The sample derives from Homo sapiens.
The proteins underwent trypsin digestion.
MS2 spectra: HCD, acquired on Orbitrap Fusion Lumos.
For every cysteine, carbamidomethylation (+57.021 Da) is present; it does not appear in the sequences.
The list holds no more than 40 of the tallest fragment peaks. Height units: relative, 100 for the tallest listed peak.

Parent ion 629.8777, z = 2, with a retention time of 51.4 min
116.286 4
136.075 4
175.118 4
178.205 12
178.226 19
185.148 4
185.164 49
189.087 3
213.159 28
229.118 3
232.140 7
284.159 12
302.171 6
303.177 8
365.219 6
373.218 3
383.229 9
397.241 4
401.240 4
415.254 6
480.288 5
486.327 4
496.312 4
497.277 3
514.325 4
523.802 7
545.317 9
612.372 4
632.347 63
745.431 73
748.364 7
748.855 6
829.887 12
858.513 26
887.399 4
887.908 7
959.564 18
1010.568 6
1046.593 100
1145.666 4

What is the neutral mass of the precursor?
1257.741 Da. Working: subtract the proton mass 1.00728 from the m/z, then multiply by 2.

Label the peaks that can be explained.
175.118 (y1 +R), 232.140 (y2 +G), 303.177 (y3 +A), 545.317 (y4 +K[GG]), 632.347 (y5 +S), 745.431 (y6 +I), 373.218 (y6++), 858.513 (y7 +L), 959.564 (y8 +T), 480.288 (y8++), 1046.593 (y9 +S), 523.802 (y9++), 1145.666 (y10 +V), 213.159 (b2 +LV), 401.240 (b4 +ST), 514.325 (b5 +L), 383.229 (b4-H2O), 496.312 (b5-H2O), 185.164 (a2), 486.327 (a5), 189.087 (int ST), 284.159 (int STL-H2O), 302.171 (int STL), 415.254 (int STLI)

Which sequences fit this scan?
LVSTLISK[GG]AGR 99%

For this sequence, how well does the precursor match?
Error +0.3 ppm vs. calculated m/z 629.8775.

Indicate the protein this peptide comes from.
Importin-9 (IPO9, Q96P70), residues 766 to 776.